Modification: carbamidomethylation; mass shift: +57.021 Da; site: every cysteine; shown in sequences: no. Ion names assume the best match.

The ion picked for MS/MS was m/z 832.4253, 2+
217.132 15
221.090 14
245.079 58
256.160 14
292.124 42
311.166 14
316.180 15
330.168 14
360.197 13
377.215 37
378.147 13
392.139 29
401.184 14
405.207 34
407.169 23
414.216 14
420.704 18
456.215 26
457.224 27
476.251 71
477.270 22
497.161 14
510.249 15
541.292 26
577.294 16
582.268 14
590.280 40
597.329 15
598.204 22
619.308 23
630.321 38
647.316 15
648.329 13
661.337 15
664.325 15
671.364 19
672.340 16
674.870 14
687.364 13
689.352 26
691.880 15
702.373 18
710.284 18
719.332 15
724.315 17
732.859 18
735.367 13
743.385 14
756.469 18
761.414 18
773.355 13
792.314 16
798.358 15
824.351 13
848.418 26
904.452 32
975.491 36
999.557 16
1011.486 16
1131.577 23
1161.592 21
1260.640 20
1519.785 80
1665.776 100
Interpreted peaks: 904.452 (y8) | 975.491 (y9) | 1131.577 (y11) | 630.321 (y13²⁺) | 221.090 (b2) | 292.124 (b3) | 405.207 (b4) | 476.251 (b5) | 590.280 (b7) | 689.352 (b8) | 671.364 (b8-H2O) | 377.215 (a4)
Call: GYAIAGGVAGAIENCLK
Conf.: 90%
Other possibilities: -
Monoisotopic mass: 1662.8399 Da; Mass error: -2.3 ppm; Cleavages seen: 8 of 16; Neutral mass: 1662.836 Da

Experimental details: Digestion: trypsin.